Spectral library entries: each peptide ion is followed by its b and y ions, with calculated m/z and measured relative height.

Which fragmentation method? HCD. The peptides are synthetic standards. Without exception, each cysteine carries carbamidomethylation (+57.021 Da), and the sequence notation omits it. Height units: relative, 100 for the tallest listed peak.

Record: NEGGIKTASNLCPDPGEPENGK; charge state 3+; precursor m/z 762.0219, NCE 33
#1 (147.113;4) <y1>
#2 (204.134;6) <y2>
#3 (244.093;20) <b2>
#4 (318.177;7) <y3>
#5 (358.136;8) <b4>
#6 (414.198;30) <y8^2>
#7 (471.220;9) <b5>
#8 (486.741;6) <b10^2>
#9 (520.238;11) <y10^2>
#10 (544.273;75) <y5>
#11 (700.362;5) <b7>
#12 (730.337;12) <y7>
#13 (771.400;6) <b8>
#14 (827.389;100) <y8>
#15 (858.432;12) <b9>
#16 (942.416;9) <y9>
#17 (972.474;27) <b10>
#18 (1039.469;54) <y10>
#19 (1085.559;20) <b11>

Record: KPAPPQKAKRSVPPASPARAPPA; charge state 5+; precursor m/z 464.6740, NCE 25
#1 (187.108;27) <y2>
#2 (226.155;5) <b2>
#3 (284.160;9) <y3>
#4 (297.192;3) <b3>
#5 (340.198;62) <y7^2>
#6 (355.198;2) <y4>
#7 (383.714;7) <y8^2>
#8 (397.244;2) <b11^3>
#9 (430.266;3) <b12^3>
#10 (458.593;2) <y14^3>
#11 (462.617;25) <b13^3>
#12 (494.968;15) <b14^3>
#13 (501.291;5) <y15^3>
#14 (511.299;10) <y5>
#15 (516.285;3) <y11^2>
#16 (518.647;100) <b15^3>
#17 (547.658;57) <b16^3>
#18 (582.336;16) <y6>
#19 (619.356;2) <b6>
#20 (644.896;8) <b12^2>
#21 (655.722;3) <b19^3>
#22 (679.389;58) <y7>
#23 (679.401;58) <b20^3>
#24 (766.421;4) <y8>
#25 (777.467;6) <b15^2>

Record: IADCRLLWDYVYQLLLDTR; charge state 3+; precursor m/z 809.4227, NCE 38
#1 (175.119;41) <y1>
#2 (276.167;100) <y2>
#3 (391.194;21) <y3>
#4 (504.278;18) <y4>
#5 (572.284;11) <b9^2>
#6 (617.362;22) <y5>
#7 (729.371;20) <b6>
#8 (730.446;36) <y6>
#9 (842.455;15) <b7>
#10 (858.504;17) <y7>
#11 (1021.568;40) <y8>
#12 (1143.562;67) <b9>
#13 (1306.625;20) <b10>